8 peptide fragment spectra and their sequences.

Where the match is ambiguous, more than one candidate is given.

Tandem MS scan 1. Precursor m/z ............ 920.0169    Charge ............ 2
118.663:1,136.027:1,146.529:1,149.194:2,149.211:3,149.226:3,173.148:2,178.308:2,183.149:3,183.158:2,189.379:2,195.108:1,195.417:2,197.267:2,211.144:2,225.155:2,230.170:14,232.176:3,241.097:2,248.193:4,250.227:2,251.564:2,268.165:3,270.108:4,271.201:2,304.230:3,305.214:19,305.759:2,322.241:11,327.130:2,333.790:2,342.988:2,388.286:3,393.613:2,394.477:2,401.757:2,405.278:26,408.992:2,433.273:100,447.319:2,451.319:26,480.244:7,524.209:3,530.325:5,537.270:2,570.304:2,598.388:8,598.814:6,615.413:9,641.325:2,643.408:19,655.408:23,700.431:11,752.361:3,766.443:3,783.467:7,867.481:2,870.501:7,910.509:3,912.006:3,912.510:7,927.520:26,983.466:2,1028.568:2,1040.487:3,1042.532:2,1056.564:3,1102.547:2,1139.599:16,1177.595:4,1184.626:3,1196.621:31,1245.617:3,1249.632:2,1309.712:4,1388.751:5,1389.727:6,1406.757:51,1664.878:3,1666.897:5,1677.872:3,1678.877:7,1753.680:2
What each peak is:
- 451.32: y1 +K(tmtpro)
- 598.39: y2 +F
- 655.41: y3 +G
- 783.47: y4 +Q
- 870.50: y5 +S
- 927.52: y6 +G
- 1139.60: y8 +PD
- 570.30: y8++
- 1196.62: y9 +G
- 598.81: y9++
- 1309.71: y10 +L
- 1406.76: y11 +P
- 433.27: b1 +(tmtpro)-Q
- 530.33: b2 +P
- 643.41: b3 +L
- 700.43: b4 +G
- 912.51: b6 +PD
- 1056.56: b8 +GS
- 1184.63: b9 +Q
- 766.44: y4-NH3
- 1388.75: y11-H2O
- 1389.73: y11-NH3
- 405.28: a1
- 615.41: a3
- 1028.57: a8
- 183.15: internal PL-CO
- 211.14: internal PL
- 268.17: internal PLG
- 270.11: internal GPD
- 327.13: internal GPDG
- 480.24: internal PLGPD
- 537.27: internal PLGPDG
- 305.21: whole tag
Peptide candidates:
* (tmtpro)-QPLGPDGSQGFK(tmtpro): 99%
Formula: C70[13C]14H133N17[15N]4O24
Cleavages seen: 10 of 11
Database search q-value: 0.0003
Stretches of unproven order: P5-D6

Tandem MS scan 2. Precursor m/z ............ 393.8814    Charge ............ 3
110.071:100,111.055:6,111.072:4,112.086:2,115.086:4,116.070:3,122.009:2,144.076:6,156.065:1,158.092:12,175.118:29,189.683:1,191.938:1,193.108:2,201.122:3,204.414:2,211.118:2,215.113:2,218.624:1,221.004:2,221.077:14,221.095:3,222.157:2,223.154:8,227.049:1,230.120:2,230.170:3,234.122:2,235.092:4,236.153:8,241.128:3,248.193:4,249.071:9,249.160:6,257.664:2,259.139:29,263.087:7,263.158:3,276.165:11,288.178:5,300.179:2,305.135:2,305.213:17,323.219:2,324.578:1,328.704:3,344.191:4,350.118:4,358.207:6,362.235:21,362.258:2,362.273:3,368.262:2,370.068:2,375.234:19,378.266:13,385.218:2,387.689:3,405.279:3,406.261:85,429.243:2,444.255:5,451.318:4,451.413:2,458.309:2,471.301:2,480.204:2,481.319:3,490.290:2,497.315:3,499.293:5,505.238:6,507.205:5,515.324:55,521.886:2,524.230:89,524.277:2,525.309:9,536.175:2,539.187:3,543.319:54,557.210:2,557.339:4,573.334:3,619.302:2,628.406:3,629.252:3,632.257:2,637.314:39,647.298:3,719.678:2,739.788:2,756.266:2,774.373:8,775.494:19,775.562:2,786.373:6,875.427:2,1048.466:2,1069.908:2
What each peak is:
- 175.12: y1 +R
- 276.17: y2 +T
- 375.23: y3 +V
- 524.23: y4 +C[+45.9877]
- 637.31: y5 +I
- 774.37: y6 +H
- 387.69: y6++
- 406.26: b1 +[+304.2071]-T
- 543.32: b2 +H
- 328.70: b3++ +I
- 158.09: y1-NH3
- 259.14: y2-NH3
- 358.21: y3-NH3
- 507.21: y4-NH3
- 619.30: y5-H2O
- 525.31: b2-H2O
- 263.16: b2-H2O++
- 378.27: a1
- 515.32: a2
- 628.41: a3
- 201.12: internal VT
- 221.08: internal C[+45.9877]V-CO
- 235.09: internal IC[+45.9877]-CO
- 249.07: internal C[+45.9877]V
- 263.09: internal IC[+45.9877]
- 350.12: internal C[+45.9877]VT
- 110.07: immonium H
- 112.09: immonium R-NH3
- 305.21: whole tag
Peptide candidates:
* [+304.2071]-THIC[+45.9877]VTR: 90%

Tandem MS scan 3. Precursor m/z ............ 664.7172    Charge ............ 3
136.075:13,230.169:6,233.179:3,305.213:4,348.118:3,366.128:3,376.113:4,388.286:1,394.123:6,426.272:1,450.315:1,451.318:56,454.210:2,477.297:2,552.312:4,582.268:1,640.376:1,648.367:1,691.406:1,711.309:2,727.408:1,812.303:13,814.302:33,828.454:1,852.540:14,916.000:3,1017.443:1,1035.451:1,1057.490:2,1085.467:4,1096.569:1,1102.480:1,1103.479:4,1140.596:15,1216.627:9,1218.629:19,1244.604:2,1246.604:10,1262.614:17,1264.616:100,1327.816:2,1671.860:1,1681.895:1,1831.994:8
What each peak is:
- 640.38: y6
- 727.41: y7 +S
- 828.45: y8 +T
- 1140.60: y11 +PSQ
- 852.54: b2 +(tmtpro)-K(tmtpro)D
- 305.21: whole tag
Peptide candidates:
* (tmtpro)-K(tmtpro)DPSQTSPLGTPR: 90%
Formula: C74[13C]14H148N20[15N]4O27
Cleavages seen: 4 of 12
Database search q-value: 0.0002
Stretches of unproven order: K1-D2, P3-Q5, P8-R13

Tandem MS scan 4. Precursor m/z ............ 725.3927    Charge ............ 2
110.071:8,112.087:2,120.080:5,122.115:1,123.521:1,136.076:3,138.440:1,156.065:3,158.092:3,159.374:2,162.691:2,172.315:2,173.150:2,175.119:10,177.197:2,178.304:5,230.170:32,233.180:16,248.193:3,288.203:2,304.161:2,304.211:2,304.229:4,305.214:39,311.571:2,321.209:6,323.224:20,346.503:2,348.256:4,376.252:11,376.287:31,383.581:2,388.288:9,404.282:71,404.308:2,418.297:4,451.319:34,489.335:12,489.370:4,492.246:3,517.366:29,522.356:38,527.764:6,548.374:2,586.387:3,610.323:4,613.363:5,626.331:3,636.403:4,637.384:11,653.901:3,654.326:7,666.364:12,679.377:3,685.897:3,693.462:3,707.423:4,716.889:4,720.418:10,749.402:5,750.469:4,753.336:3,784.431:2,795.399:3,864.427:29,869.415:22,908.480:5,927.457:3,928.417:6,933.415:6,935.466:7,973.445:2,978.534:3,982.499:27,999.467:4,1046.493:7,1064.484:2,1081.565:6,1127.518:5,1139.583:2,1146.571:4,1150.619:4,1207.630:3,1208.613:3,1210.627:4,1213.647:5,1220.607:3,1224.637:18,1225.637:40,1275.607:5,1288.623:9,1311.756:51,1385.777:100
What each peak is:
- 451.32: y1 +K[+304.2071]
- 522.36: y2 +A
- 637.38: y3 +D
- 933.42: y5 +C[+45.9877]M[+15.9949]
- 1046.49: y6 +L
- 404.28: b1 +[+304.2071]-V
- 517.37: b2 +L
- 666.36: b3 +C[+45.9877]
- 928.42: b5 +M[+15.9949]D
- 999.47: b6 +A
- 720.42: y4-CH4SO
- 869.42: y5-CH4SO
- 982.50: y6-CH4SO
- 749.40: b4-CH4SO
- 864.43: b5-CH4SO
- 935.47: b6-CH4SO
- 376.29: a1
- 489.37: a2
- 305.21: whole tag
Peptide candidates:
* [+304.2071]-VLC[+45.9877]M[+15.9949]DAK[+304.2071]: 90%

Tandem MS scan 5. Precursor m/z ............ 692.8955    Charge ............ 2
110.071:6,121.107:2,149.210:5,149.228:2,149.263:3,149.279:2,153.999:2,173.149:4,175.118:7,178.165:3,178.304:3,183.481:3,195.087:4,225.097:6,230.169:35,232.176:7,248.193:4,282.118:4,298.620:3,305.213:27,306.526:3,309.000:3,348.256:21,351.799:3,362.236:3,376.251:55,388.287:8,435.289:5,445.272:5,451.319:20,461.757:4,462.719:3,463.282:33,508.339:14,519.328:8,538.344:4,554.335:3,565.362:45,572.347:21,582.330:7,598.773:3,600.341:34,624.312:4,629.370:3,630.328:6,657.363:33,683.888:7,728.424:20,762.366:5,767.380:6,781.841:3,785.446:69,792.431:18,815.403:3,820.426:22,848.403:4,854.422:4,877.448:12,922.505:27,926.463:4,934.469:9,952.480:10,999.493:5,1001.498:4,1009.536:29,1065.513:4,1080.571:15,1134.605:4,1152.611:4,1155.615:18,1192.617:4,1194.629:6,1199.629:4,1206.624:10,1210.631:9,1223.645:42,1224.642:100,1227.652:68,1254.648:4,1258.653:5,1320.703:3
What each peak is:
- 451.32: y1 +K(tmtpro)
- 508.34: y2 +G
- 565.36: y3 +G
- 728.42: y4 +Y
- 785.45: y5 +G
- 922.51: y6 +H
- 461.76: y6++
- 1009.54: y7 +S
- 376.25: b1 +(tmtpro)-A
- 463.28: b2 +S
- 600.34: b3 +H
- 657.36: b4 +G
- 820.43: b5 +Y
- 877.45: b6 +G
- 934.47: b7 +G
- 445.27: b2-H2O
- 582.33: b3-H2O
- 348.26: a1
- 435.29: a2
- 572.35: a3
- 629.37: a4
- 792.43: a5
- 683.89: parent-H2O++
- 195.09: internal HG
- 225.10: internal SH
- 282.12: internal SHG
- 110.07: immonium H
- 305.21: whole tag
Peptide candidates:
* (tmtpro)-ASHGYGGK(tmtpro): 99%
Formula: C49[13C]14H99N13[15N]4O17
Cleavages seen: 7 of 7
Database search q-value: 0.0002
Stretches of unproven order: none

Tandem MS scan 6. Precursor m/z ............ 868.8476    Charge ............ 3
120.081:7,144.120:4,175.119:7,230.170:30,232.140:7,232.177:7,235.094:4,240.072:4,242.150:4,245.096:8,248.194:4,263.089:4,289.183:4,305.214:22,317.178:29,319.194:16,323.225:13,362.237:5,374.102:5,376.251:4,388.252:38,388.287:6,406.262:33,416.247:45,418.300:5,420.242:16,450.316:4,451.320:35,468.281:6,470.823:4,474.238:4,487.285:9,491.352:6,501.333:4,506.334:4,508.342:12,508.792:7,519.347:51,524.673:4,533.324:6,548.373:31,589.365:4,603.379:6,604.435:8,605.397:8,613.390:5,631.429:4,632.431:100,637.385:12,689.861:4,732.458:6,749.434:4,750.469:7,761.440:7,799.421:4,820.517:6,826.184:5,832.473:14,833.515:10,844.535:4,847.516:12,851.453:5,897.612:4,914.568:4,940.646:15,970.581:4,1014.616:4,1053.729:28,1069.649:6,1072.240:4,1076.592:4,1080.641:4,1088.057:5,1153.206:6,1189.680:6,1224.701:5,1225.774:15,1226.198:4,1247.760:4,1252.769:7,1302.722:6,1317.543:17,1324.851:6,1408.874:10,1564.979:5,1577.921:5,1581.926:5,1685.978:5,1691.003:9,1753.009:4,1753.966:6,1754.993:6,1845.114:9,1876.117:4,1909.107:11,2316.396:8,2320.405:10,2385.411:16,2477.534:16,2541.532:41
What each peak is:
- 451.32: y1 +K(tmtpro)
- 940.65: y3 +GK(tmtpro)
- 470.82: y3++
- 1053.73: y4 +I
- 1225.77: y6 +GD
- 613.39: y6++
- 1324.85: y7 +V
- 406.26: b1 +(tmtpro)-T
- 519.35: b2 +L
- 632.43: b3 +L
- 1909.11: y13-CH4SO
- 501.33: b2-H2O
- 491.35: a2
- 604.44: a3
- 847.52: parent-CH4SO+++
- 305.21: whole tag
Peptide candidates:
* (tmtpro)-TLLPM(ox)TGVM(ox)VGDIGK(tmtpro)K(tmtpro): 98%
Formula: C97[13C]21H205N21[15N]6O32S2
Cleavages seen: 8 of 15
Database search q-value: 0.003
Stretches of unproven order: P4-M9, G11-D12, G14-K15

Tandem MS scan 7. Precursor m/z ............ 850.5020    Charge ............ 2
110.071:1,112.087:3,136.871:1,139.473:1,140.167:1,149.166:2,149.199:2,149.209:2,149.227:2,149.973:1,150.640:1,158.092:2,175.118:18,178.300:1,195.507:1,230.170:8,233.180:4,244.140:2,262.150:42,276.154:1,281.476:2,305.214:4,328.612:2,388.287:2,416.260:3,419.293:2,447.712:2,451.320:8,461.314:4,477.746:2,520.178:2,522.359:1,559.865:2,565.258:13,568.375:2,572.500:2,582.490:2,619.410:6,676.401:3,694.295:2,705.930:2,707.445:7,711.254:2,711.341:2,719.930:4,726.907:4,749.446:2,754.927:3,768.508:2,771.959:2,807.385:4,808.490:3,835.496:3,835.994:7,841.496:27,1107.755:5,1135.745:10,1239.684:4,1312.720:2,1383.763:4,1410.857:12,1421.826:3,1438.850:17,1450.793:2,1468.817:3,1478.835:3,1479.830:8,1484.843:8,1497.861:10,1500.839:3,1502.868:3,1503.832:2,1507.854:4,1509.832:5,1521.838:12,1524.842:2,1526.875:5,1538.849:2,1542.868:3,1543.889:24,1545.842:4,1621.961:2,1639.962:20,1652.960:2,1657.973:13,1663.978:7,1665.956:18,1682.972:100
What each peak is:
- 175.12: y1 +R
- 262.15: y2 +S
- 565.26: y5 +SSE
- 694.30: y6 +E
- 807.39: y7 +L
- 1239.68: y8 +K(tmtpro)
- 461.31: b1 +(tmtpro)-R
- 1135.75: b4 +K(tmtpro)LE
- 568.38: b4++
- 1438.85: b7 +SSE
- 719.93: b7++
- 158.09: y1-NH3
- 244.14: y2-H2O
- 559.87: b4-NH3++
- 1421.83: b7-NH3
- 754.93: b8-NH3++
- 1107.76: a4
- 1410.86: a7
- 841.50: parent-H2O++
- 112.09: immonium R-NH3
- 305.21: whole tag
Peptide candidates:
* (tmtpro)-RK(tmtpro)LESSESR: 99%
Formula: C59[13C]14H128N18[15N]4O23
Cleavages seen: 6 of 8
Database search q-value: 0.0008
Stretches of unproven order: S5-E7

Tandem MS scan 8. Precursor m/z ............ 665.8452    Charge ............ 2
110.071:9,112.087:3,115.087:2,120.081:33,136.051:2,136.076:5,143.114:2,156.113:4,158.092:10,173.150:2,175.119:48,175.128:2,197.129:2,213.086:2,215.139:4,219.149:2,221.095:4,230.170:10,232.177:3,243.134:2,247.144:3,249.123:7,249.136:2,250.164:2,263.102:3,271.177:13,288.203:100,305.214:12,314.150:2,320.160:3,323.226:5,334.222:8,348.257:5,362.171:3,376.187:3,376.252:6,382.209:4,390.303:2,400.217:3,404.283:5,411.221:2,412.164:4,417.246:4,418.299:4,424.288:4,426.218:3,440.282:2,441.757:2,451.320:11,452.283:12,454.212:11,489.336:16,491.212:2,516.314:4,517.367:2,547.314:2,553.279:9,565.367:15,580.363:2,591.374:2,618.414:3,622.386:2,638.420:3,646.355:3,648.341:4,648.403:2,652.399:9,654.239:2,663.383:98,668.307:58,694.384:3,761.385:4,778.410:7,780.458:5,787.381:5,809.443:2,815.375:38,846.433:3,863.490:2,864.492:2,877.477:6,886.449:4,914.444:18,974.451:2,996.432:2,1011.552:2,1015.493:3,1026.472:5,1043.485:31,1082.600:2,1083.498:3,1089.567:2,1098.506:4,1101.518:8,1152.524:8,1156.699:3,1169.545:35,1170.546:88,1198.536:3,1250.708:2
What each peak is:
- 175.12: y1 +R
- 288.20: y2 +I
- 417.25: y3 +E
- 516.31: y4 +V
- 663.38: y5 +F
- 778.41: y6 +D
- 877.48: y7 +V
- 454.21: b1 +[+304.2071]-C[+45.9877]
- 553.28: b2 +V
- 668.31: b3 +D
- 815.38: b4 +F
- 914.44: b5 +V
- 1043.49: b6 +E
- 158.09: y1-NH3
- 271.18: y2-NH3
- 400.22: y3-NH3
- 646.36: y5-NH3
- 761.39: y6-NH3
- 426.22: a1
- 787.38: a4
- 886.45: a5
- 1015.49: a6
- 215.14: internal EI-CO
- 219.15: internal FV-CO
- 243.13: internal EI
- 247.14: internal FV
- 263.10: internal DF
- 362.17: internal VDF
- 376.19: internal FVE
- 491.21: internal DFVE
- 112.09: immonium R-NH3
- 120.08: immonium F
- 305.21: whole tag
Peptide candidates:
* [+304.2071]-C[+45.9877]VDFVEIR: 90%

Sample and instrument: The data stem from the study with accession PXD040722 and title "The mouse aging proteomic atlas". Derived from Mus musculus. The proteins were cleaved with trypsin. Spectra were acquired on Orbitrap Fusion Lumos.